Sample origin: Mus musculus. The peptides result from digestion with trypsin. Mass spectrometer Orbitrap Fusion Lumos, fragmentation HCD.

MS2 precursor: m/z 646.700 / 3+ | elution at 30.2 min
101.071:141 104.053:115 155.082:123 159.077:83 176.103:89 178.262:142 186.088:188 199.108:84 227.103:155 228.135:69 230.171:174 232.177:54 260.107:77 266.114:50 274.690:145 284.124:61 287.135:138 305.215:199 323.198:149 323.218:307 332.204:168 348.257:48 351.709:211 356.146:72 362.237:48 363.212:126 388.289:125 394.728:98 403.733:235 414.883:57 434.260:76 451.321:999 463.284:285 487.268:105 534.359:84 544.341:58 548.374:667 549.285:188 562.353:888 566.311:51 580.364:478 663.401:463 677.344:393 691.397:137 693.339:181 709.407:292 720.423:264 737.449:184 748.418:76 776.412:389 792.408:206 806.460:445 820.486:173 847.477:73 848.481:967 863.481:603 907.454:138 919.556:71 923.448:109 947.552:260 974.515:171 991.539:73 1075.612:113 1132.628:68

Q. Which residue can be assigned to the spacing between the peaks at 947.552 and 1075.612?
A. The residue mass of glutamine (Q) is 128.059, which matches the gap of 128.060.

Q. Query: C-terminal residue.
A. Lysine (K).

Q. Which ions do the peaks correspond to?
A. 451.321 [y1]; 848.481 [b6]; 562.353 [b3]; 863.481 [y5]; 580.364 [y2]; 663.401 [b4]; 806.460 [y4]; 709.407 [y3]; 463.284 [b2]; 720.423 [b5]; 947.552 [b7]; 403.733 [y4^2]; 305.215 [tag ion]; 186.088 [int GQ]; 820.486 [a6]; 974.515 [y6-17]; 227.103 [int PE]; 101.071 [Imm-Q]; 287.135 [int TGQ]; 691.397 [y3-18]; 155.082 [int GP]; 1075.612 [b8]; 487.268 [y6-18^2]; 394.728 [y4-18^2]; 199.108 [int PE-28]; 534.359 [a3]; 159.077 [int TG]; 991.539 [y6]; 356.146 [int PEE]; 919.556 [a7]; 228.135 [int QV]; 1132.628 [b9]; 284.124 [int GPE]; 544.341 [b3-18]; 266.114 [int GPE-18]; 362.237 [b1]

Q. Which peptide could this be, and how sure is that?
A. (+304.21)-GTVTGQVQGPEEK(+304.21)
How sure: almost certain, 99%
Alternatives: n/a

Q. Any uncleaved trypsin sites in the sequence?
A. Missed sites: 0.

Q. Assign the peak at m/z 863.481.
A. At m/z 863.481: y5, corresponding to the last 5 residues (GPEEK), charge 1+.

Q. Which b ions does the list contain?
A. b1, b2, b3, b4, b5, b6, b7, b8 and b9.

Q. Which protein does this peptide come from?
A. Acylphosphatase-2 (Acyp2, P56375), residues 53 to 65.